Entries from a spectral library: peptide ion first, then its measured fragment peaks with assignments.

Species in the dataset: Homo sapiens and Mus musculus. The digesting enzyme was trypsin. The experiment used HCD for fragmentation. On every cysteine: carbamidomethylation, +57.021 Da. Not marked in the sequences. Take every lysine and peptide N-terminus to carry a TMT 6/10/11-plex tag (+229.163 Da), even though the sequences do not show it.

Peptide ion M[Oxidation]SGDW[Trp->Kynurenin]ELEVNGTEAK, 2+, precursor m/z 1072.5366
117.5142   20
149.2974   61
151.7641   23
173.1491   55
175.1197   38
175.1557   36
176.1592   49
178.3020   30
188.1590   85
202.1754   38
203.1831   30
229.1648   32
230.1441   58
230.1699   999 <cleaved tag>
243.1344   34
260.2048   62
273.2103   42
285.2129   106
287.2266   33
290.0572   27
313.2072   149
346.2279   65
359.2490   30 <y1-NH3>
365.2399   35
376.2761   367 <y1>
377.2063   64 <b1>
400.2403   91 <b2-CH4SO>
447.3139   338 <y2>
457.2610   64 <b3-CH4SO>
474.2920   61
475.2682   39
500.3027   34
546.2825   47
572.2896   571 <b4-CH4SO>
576.3575   121 <y3>
589.3154   267
614.3062   32
615.2974   59
627.5381   31
636.2839   63 <b4>
653.3170   53
659.3909   38 <y4-H2O>
677.4053   115 <y4>
696.6056   33
734.4252   347 <y5>
762.3648   151 <b5-CH4SO>
792.4131   35
803.4520   79
810.4395   37
831.4472   59 <y6-NH3>
848.4702   384 <y6>
863.4117   147
891.4067   368 <b6-CH4SO>
897.4557   36
947.5406   194 <y7>
955.4022   60 <b6>
976.4902   63
1004.4955   177 <b7-CH4SO>
1019.0065   42
1031.5343   89
1040.5372   626 <prec-CH4SO++>
1054.5510   38
1055.5612   42
1058.5781   46 <y8-H2O>
1059.5586   50 <y8-NH3>
1068.4812   41 <b7>
1076.5804   164 <y8>
1105.5356   99
1133.5339   439 <b8-CH4SO>
1171.6510   37 <y9-H2O>
1189.6633   150 <y9>
1197.5436   56 <b8>
1232.6019   135 <b9-CH4SO>
1318.6949   34 <y10>
1346.6501   103 <b10-CH4SO>
1403.6715   66 <b11-CH4SO>
1460.6865   45
1491.7649   60 <y11-NH3>
1508.7875   75 <y11>
1680.8407   78 <y13>
1751.8197   38
1905.9196   42
1921.9197   38
1922.9358   53
1924.9567   55
Est. probability: 90%